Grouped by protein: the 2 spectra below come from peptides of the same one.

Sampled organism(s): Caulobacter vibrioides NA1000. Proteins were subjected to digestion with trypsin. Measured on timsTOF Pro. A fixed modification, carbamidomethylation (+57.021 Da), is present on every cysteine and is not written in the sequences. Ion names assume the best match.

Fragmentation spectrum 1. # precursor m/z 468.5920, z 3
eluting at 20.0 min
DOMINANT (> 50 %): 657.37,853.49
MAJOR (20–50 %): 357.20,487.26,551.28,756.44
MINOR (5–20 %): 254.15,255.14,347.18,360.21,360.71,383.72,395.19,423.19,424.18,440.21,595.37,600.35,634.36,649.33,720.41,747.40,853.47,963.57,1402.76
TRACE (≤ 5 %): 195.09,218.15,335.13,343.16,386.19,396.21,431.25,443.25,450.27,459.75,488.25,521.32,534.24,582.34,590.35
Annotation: 195.09 [b2], 255.14 [y2-NH3], 357.20 [PMK internal], 487.26 [y4], 534.24 [b5-NH3], 551.28 [b5], 582.34 [y5-H2O], 600.35 [y5], 657.37 [y6], 747.40 [b7], 756.44 [y7], 853.49 [y8], 963.57 [y9-H2O]
Best candidate: HGPMKPVGLTNPR, confident, 99%

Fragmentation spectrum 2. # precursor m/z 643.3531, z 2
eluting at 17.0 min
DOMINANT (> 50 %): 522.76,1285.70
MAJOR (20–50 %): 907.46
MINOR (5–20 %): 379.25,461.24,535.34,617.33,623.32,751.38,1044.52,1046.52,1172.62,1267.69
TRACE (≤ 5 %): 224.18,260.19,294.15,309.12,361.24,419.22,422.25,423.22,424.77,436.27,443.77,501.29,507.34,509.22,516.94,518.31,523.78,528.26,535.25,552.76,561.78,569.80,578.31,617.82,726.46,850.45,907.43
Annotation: 224.18 [b2-H2O], 361.24 [b3-H2O], 379.25 [b3], 436.27 [b4], 507.34 [a5], 518.31 [b5-NH3], 522.76 [y9++], 535.25 [y4-NH3], 535.34 [b5], 578.31 [y10-NH3++], 623.32 [y5], 751.38 [y6], 850.45 [y7], 907.46 [y8], 1044.52 [y9], 1172.62 [y10], 1285.70 [prec]
Best candidate: LKHGVQAETFR, confident, 99%

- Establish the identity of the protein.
  Methylenetetrahydrofolate--tRNA-(uracil-5-)-methyltransferase TrmFO (trmFO, Q9A566).

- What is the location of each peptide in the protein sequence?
  HGPMKPVGLTNPR (265-277), LKHGVQAETFR (308-318).

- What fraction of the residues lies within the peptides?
  In residues: 24 of 474, or 5%.